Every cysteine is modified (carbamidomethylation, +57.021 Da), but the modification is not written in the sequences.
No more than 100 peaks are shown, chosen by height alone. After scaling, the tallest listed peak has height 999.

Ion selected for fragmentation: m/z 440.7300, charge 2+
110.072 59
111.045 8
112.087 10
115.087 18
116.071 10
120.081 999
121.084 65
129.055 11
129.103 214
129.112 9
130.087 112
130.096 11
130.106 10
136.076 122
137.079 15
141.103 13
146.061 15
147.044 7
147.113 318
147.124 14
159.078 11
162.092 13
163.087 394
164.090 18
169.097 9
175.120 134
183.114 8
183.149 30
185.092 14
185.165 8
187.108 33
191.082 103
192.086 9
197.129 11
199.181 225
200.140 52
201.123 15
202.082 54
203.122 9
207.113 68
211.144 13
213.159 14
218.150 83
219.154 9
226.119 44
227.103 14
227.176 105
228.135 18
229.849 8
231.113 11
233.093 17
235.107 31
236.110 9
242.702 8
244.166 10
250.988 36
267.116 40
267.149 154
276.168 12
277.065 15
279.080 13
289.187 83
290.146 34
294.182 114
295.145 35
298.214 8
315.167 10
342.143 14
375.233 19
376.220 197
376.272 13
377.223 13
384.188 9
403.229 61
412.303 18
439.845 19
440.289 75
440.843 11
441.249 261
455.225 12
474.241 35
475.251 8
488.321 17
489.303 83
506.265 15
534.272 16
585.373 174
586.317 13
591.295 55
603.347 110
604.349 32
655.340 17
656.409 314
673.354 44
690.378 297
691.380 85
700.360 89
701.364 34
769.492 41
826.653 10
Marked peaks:
ion	m/z
y1 +K	147.113
y2 +A	218.150
y3 +A	289.187
y4 +S	376.220
y5 +I	489.303
y6 +N	603.347
y7 +S	690.378
b1 +[+43.0058]-F	191.082
y1-H2O	129.103
y1-NH3	130.087
y2-H2O	200.140
y2-NH3	201.123
y6-NH3	586.317
y7-NH3	673.354
a1	163.087
int SA	159.078
int SN	202.082
int NI	228.135
int SNI	315.167
F immonium	120.081
F immonium 13C	121.084
a1 13C	164.090
b1 13C	192.086
y2 13C	219.154
y4 13C	377.223
y6 13C	604.349
y7 13C	691.380
Putative peptide: [+43.0058]-FSNISAAK
Match probability: 99%
Competing matches: none close
Mods: carbamylation on the N-terminus
Mass error: +0.5 ppm
Explained intensity: 54%
Bonds covered: 7 of 7
Observed mass: 879.445 Da
Likely also present: KMVDPEKPQLGMIDR, charge 4, m/z 439.98; its peaks: y1 175.120, y2 290.146, y3 403.229, b4 474.241, y4 534.272, y5 591.295

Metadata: Species of origin: Homo sapiens. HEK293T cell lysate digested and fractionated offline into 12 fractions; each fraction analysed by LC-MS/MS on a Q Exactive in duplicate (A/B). Sample details: strain: HEK293T; material: cells; method: Q Exactive, data-dependent MS/MS. Fragmentation type: HCD.